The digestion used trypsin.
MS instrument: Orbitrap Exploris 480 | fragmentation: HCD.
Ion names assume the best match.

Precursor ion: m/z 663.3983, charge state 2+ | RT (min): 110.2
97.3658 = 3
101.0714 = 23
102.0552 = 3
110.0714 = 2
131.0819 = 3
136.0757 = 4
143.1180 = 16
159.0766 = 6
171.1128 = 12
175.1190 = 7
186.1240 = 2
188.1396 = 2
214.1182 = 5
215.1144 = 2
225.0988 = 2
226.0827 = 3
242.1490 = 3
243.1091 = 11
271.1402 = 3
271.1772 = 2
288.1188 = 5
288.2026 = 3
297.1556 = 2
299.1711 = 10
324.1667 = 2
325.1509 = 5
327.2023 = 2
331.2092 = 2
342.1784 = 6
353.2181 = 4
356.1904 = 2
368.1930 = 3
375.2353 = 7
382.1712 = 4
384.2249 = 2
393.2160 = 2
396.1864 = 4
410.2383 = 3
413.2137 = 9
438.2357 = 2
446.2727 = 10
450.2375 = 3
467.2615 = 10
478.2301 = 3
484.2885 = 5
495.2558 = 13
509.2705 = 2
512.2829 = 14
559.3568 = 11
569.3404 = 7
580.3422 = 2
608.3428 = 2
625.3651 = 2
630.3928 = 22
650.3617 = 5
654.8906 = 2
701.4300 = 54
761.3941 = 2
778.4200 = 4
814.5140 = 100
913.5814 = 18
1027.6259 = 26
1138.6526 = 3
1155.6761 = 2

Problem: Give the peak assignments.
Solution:
y1 +R: 175.1190
y2 +L: 288.2026
y3 +S: 375.2353
y4 +A: 446.2727
y5 +L: 559.3568
y6 +A: 630.3928
y7 +A: 701.4300
y8 +I: 814.5140
y9 +V: 913.5814
y10 +N: 1027.6259
y11 +Q: 1155.6761
b2 +GL: 171.1128
b3 +Q: 299.1711
b4 +N: 413.2137
b5 +V: 512.2829
b6 +I: 625.3651
y11-NH3: 1138.6526
y11-H2O 2+: 569.3404
b4-NH3: 396.1864
b5-NH3: 495.2558
b6-NH3: 608.3428
a2: 143.1180
a3: 271.1772
a5: 484.2885
precursor-NH3 2+: 654.8906
int(AS-CO): 131.0819
int(AS): 159.0766
int(NV-CO): 186.1240
int(NV): 214.1182
int(QN-CO): 215.1144
int(LQ): 242.1490
int(QN): 243.1091
int(NVI): 327.2023
int(QNV): 342.1784
int(LQN): 356.1904
imm(Q): 101.0714

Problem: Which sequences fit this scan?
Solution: GLQNVIAALASLR - near certain, 99%

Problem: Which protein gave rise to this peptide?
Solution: Aspartate ammonia-lyase (Pden_0939, A1B0K6), residues 157 to 169.

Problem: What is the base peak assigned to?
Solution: The identity of the m/z 814.5140 peak is y8: the last 8 residues (IAALASLR), charge 1+.